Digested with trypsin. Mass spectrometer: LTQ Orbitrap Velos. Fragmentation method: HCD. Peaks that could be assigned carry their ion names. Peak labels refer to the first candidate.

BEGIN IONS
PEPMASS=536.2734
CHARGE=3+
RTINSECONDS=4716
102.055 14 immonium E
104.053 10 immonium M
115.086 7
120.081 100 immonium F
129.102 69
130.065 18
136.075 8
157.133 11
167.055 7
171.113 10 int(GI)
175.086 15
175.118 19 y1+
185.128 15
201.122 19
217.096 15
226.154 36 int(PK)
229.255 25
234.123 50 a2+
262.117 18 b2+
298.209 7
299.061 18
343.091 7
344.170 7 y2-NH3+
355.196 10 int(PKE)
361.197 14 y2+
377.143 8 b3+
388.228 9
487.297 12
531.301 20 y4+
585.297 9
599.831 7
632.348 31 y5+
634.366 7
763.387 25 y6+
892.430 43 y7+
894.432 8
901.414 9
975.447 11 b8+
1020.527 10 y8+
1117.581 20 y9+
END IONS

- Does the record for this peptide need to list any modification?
  No, there is none to report.

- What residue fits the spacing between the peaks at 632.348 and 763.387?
  The spacing of 131.039 matches methionine (M), whose residue mass is 131.040.

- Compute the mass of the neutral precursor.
  In daltons, 1605.798, from (m/z − 1.00728) × 3.

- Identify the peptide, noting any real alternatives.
  NFDIPKEMTGIWR
Estimated probability: 99%

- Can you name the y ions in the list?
  y1, y2, y4, y5, y6, y7, y8 and y9.

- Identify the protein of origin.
  Chloride intracellular channel protein 4 (CLIC4, Q9Y696), residues 207 to 219.

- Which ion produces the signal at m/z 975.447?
  m/z 975.447 = b8+; the first 8 residues (NFDIPKEM), charge 1+.

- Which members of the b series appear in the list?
  b2, b3 and b8.